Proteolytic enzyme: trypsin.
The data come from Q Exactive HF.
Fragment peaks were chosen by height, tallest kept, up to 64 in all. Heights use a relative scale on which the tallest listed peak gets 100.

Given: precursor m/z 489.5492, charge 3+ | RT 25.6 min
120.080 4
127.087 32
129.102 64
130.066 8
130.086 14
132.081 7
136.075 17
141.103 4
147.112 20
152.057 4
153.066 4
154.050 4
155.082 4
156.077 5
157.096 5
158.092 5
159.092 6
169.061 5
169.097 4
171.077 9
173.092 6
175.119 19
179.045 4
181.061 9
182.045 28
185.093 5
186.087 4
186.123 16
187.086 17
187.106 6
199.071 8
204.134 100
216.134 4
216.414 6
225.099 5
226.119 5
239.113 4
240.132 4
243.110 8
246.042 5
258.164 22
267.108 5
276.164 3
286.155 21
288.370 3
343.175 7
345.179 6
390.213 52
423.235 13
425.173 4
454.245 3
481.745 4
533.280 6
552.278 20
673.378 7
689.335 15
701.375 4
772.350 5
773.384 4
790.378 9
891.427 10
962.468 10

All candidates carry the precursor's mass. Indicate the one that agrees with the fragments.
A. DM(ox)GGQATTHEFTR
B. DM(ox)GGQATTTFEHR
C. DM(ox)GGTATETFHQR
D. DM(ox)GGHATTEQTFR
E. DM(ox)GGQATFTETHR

Chosen: A (DM(ox)GGQATTHEFTR). Compare the matched b and y ions: 8 for A, 6 for B, 1 for C, 2 for D and 5 for E.

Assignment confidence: 99%
Labelled peaks: 120.08 (imm(F)), 158.09 (y1-NH3+), 175.12 (y1+), 199.07 (b2-CH4SO+), 276.16 (y2+), 423.24 (y3+), 552.28 (y4+), 689.34 (y5+), 790.38 (y6+), 891.43 (y7+), 962.47 (y8+)